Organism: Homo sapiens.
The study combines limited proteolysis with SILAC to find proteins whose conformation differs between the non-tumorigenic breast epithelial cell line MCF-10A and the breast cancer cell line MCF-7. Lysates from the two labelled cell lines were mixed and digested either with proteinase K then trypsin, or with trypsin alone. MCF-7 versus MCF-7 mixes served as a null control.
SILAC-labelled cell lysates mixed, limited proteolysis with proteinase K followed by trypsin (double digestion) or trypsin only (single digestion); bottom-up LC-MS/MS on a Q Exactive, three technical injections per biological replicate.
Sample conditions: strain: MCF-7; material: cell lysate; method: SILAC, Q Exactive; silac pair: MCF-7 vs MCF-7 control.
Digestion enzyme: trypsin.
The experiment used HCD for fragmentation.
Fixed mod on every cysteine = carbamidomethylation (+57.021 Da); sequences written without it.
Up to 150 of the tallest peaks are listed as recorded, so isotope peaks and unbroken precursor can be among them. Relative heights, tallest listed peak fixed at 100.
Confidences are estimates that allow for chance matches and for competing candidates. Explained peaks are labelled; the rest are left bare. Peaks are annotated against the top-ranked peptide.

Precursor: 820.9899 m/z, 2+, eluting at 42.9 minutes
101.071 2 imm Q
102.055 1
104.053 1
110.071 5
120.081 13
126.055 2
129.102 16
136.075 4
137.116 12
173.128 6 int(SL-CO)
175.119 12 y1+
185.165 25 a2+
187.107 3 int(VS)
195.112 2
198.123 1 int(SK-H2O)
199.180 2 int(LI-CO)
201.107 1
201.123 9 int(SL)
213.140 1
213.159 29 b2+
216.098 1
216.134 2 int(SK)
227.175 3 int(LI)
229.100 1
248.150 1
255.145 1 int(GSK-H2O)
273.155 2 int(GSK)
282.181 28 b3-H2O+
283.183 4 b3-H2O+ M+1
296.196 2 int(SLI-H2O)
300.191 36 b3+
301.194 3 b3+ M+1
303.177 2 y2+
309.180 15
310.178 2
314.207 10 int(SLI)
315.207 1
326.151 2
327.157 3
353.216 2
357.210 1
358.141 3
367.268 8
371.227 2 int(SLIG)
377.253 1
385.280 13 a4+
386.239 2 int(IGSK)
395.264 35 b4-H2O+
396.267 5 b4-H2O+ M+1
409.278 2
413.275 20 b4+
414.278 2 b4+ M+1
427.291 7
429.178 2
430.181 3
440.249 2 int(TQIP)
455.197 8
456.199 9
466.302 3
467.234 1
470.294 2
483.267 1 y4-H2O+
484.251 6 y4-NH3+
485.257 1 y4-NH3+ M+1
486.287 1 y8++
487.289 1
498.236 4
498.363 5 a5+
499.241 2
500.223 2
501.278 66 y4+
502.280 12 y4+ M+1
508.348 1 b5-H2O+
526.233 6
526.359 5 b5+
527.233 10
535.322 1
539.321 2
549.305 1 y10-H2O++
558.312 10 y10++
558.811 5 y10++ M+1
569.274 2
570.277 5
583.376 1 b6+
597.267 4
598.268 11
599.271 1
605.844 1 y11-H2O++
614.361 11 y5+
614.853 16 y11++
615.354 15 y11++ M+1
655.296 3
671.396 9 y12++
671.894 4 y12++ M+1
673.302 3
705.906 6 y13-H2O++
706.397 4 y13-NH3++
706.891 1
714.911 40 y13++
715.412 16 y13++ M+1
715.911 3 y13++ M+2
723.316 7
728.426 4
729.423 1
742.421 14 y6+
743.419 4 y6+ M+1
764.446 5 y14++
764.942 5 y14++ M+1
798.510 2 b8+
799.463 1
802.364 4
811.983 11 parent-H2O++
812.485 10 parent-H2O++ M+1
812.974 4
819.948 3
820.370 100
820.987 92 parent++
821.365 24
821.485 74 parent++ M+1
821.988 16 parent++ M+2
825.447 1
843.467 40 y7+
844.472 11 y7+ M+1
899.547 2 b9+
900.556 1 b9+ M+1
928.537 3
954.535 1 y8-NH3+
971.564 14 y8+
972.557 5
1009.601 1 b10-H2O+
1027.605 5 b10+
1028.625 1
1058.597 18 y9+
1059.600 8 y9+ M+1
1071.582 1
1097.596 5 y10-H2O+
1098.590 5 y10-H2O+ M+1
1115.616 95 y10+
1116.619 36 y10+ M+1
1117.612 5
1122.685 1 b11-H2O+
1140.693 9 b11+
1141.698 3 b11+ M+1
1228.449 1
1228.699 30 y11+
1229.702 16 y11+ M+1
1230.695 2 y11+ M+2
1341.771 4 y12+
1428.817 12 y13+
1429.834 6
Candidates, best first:
#1 LVSLIGSKTQIPTQR [0.99]
Elemental formula: C72H129N21O22
Calculated monoisotopic mass: 1639.9621 Da
Precursor mass error: +1.9 ppm
Intensity explained: 74%
Bond coverage: 13 of 14
Source protein: Proteasome subunit alpha type-1 (PSMA1, P25786)
Organism: Homo sapiens
Measured neutral mass: 1639.965 Da